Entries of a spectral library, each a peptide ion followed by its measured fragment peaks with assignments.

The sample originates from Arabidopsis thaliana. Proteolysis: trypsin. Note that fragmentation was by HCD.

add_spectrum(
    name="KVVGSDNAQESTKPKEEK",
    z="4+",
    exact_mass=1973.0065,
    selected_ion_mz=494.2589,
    mzs=[171.150,178.222,178.242,178.251,183.076,183.149,185.092,193.502,195.076,199.145,201.123,210.160,211.143,213.087,226.155,228.169,230.078,240.134,241.081,258.145,267.165,276.155,315.676,325.152,325.651,327.240,355.197,374.975,384.260,387.188,389.855,396.537,405.197,414.713,445.169,464.760,473.200,473.763,484.241,502.257,529.278,538.284,544.240,584.801,586.320,593.309,593.806,602.316,612.336,630.347,672.366,683.338,700.362,758.440,771.399,800.426,828.432,859.493,928.499,929.451,946.519,1040.500,1058.529,1075.572],
    intensities=[2,100,13,4,2,7,2,2,2,2,2,2,3,3,8,4,3,4,3,6,2,7,2,3,4,7,4,2,4,4,3,2,5,3,3,3,4,8,4,3,10,8,3,6,13,6,16,3,5,38,3,7,17,3,9,4,5,5,3,3,8,3,3,5],
    label=["int(VV-CO)","","","","","","","","","int(VV)","","b2-H2O","b2-NH3","","int(KP)","b2","int(DN)","","","y2-H2O","","y2","y5^2","","","b3","int(PKE)","","b4","y3-H2O","","","y3","","","y8-H2O^2","","y8^2","int(PKEE)","","y9-H2O^2","y9^2","","","b6","y10-H2O^2","y10-NH3^2","y10^2","y5-H2O","y5","a7","b7-NH3","b7","y6","b8","","","y7","","","y8","","y9-NH3","y9"]
)
Confidence: 99%

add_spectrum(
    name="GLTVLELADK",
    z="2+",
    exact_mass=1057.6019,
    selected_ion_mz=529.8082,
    mzs=[119.036,120.081,129.102,130.086,143.117,147.112,155.118,171.112,171.556,173.128,178.122,178.175,178.193,178.222,178.239,178.251,178.270,178.287,178.304,183.112,187.960,197.944,201.123,215.139,215.955,226.156,239.591,243.133,244.133,254.150,262.140,272.160,318.700,325.223,333.177,336.055,342.202,353.217,356.218,407.964,414.321,428.618,443.252,446.261,542.282,557.291,575.302,688.386,787.451,788.467,888.502,898.484,1029.318],
    intensities=[2,2,10,3,43,8,3,14,2,19,2,5,4,100,20,16,6,3,4,3,3,6,9,5,5,3,2,10,2,14,13,9,2,8,15,3,3,4,4,3,3,3,6,17,3,3,14,44,13,4,17,3,3],
    label=["","","y1-H2O","y1-NH3","a2","y1","","b2","","int(TV-CO)","","","","","","","","","","int(TV-H2O)","","","int(TV)","int(LT)","","","","int(LE)","","b3-H2O","y2","b3","","","y3","","int(VLE)","b4-H2O","int(LEL)","","","","int(TVLE)","y4","","y5-H2O","y5","y6","y7","","y8","",""]
)
Confidence: 99%

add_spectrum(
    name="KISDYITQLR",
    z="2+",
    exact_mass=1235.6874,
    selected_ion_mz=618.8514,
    mzs=[120.080,120.088,120.119,127.678,129.093,129.102,130.086,136.075,143.116,147.113,156.027,165.055,169.060,169.132,175.119,178.221,178.240,178.251,178.876,182.081,183.148,187.072,193.081,197.165,201.122,211.144,214.192,229.118,283.130,290.902,300.105,310.175,357.249,366.132,416.264,450.281,479.161,517.308,573.281,592.249,600.308,630.390,659.417,673.356,677.299,772.418,773.407,790.390,793.454,908.477,919.491,920.508,926.480,995.514,1108.594],
    intensities=[7,1,1,1,2,27,3,7,1,4,1,2,1,1,5,100,23,5,1,2,3,3,2,5,2,2,2,2,3,1,2,2,2,2,1,2,2,3,2,2,2,3,2,2,2,5,2,2,13,7,5,2,4,38,17],
    label=["","","","","","","","immonium Y","","","","","","","y1","","","","","","","","","","","","a2","","","","","","","","y3","","","y4","","","","y5","","","","","","","y6","y7","","","","y8","y9"]
)
Confidence: 99%